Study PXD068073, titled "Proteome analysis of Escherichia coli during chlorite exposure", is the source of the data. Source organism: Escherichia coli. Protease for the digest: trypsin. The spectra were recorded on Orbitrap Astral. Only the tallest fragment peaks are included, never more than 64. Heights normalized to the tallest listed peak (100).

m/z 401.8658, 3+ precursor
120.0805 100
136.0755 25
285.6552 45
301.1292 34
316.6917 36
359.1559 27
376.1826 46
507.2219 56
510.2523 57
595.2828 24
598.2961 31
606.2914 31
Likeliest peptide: SPHYIVMNDK [0.90]
Mass error: +0.1 ppm; Intensity explained: 60%; Bond coverage: 4 of 9; Source protein: Glutamate/gamma-aminobutyrate antiporter (gadC, P58229)
Assigned peaks: immonium Y 136.0755; int HY 301.1292; y(3)-NH3 359.1559; y(3) 376.1826; y(4) 507.2219; y(8)²⁺ 510.2523; b(5) 598.2961; y(5) 606.2914